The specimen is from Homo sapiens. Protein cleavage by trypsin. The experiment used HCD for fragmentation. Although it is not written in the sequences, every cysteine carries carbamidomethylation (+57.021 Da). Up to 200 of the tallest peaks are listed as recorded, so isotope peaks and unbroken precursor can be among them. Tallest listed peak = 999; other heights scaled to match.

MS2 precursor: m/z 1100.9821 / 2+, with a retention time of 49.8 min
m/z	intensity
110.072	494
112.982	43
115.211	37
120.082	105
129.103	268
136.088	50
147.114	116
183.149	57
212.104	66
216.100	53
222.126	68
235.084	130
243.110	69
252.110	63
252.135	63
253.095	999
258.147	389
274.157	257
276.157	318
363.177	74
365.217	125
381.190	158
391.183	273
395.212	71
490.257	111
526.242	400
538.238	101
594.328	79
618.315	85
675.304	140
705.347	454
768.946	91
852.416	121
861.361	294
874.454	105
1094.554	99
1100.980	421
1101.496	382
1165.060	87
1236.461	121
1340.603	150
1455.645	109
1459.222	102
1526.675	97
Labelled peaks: 110.072 = imm(H); 120.082 = imm(F); 129.103 = y1-H2O; 147.114 = y1; 216.100 = int. SQ; 235.084 = b2-H2O; 253.095 = b2; 258.147 = y2-H2O; 276.157 = y2; 363.177 = b3-H2O; 381.190 = b3; 391.183 = y3; 490.257 = y4; 526.242 = b4-H2O; 538.238 = int. DKYM; 618.315 = y5; 675.304 = b5; 705.347 = y6; 852.416 = y7; 861.361 = b7; 1094.554 = y9; 1100.980 = precursor++; 1236.461 = b10; 1340.603 = y11; 1455.645 = y12; 1526.675 = y13
Best hit: HDKYMADMDELFSQVDEK
ID confidence: very high
PTMs: none | Formula: C94H141N23O34S2 | Bond coverage: 14 of 17